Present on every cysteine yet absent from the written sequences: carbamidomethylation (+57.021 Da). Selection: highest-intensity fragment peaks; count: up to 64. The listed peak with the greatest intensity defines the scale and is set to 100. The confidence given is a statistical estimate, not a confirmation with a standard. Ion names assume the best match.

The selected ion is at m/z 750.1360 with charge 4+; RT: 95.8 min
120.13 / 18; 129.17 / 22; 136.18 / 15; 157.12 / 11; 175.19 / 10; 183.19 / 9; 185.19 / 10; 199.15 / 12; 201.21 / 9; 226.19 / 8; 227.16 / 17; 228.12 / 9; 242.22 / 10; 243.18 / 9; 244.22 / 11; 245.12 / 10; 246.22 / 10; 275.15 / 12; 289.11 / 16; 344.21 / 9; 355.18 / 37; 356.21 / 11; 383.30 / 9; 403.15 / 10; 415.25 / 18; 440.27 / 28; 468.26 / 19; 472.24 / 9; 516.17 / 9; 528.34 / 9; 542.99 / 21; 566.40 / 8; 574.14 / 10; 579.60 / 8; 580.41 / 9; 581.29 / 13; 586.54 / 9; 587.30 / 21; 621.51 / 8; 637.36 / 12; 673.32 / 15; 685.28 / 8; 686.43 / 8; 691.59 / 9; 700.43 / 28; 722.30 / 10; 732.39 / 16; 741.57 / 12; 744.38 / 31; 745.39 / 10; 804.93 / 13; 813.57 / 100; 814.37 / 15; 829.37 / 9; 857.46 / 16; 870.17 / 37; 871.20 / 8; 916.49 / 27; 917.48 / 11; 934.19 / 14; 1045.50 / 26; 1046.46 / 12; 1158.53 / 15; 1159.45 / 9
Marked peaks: 175.19 -> y1 | 246.22 -> y2 | 383.30 -> y3 | 440.27 -> y4 | 587.30 -> y5 | 700.43 -> y6 | 829.37 -> y7 | 415.25 -> y7(2+) | 916.49 -> y8 | 1045.50 -> y9 | 1158.53 -> y10 | 813.57 -> y14(2+) | 870.17 -> y15(2+) | 934.19 -> y17(2+) | 673.32 -> b6 | 744.38 -> b7 | 857.46 -> b8 | 566.40 -> b10(2+) | 157.12 -> y1-H2O | 621.51 -> b12-H2O(2+) | 120.13 -> immonium F | 745.39 -> b7 isotope | 917.48 -> y8 isotope | 1046.46 -> y9 isotope | 1159.45 -> y10 isotope
Potential peptides: {"SNKPFVAINCGALPEQLLESELFGHAR": "99%"}
Calculated mass: 2996.5178 Da | Precursor mass error: -1.0 ppm | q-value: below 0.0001 | Residues whose order the peaks leave open: S1-V6, N9-C10, G11-A12, P14-L17

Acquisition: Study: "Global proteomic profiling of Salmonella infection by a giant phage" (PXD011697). organism=Salmonella phage SPN3US. Recorded for this sample: material: cells; medium: M9CA medium with glucose. Enzymatic digestion was performed using trypsin. Instrument: Orbitrap Fusion Lumos. Expect fragment mass errors of up to 0.5 m/z.